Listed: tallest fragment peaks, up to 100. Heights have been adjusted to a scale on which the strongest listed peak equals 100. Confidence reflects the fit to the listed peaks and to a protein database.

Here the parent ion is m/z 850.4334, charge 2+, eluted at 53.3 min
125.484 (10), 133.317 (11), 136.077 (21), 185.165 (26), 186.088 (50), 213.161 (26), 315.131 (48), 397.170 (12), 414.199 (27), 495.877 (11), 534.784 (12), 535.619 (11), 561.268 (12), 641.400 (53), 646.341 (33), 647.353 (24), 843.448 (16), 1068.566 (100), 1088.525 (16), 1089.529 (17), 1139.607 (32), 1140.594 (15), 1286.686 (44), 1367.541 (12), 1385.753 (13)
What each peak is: y10 = 1068.566, y6 = 641.400, b2 = 186.088, b3 = 315.131, y12 = 1286.686, y11 = 1139.607, b4 = 414.199, y8 = 843.448, y13 = 1385.753, y10++ = 534.784, b5 = 561.268, b4-NH3 = 397.170
Assignment: NAEVFAPQSDPNGLIK, probability 90%
Mods: none; Error: -3.2 ppm; Explained intensity: 64%; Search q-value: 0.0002; Source protein: Uricase (AO090011000588, Q2U050); Measured neutral mass: 1698.852 Da; Order not shown by the fragments: N1-A2, P7-Q8, S9-D10, P11-K16

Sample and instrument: Species in the dataset: Lathyrus oleraceus and Aspergillus oryzae RIB40. Recorded for this sample: material: aqueous extract of colonized pea; time: 7 days; medium: whole yellow pea (solid-state fermentation). The proteins underwent trypsin digestion. Instrument | Orbitrap Exploris 480.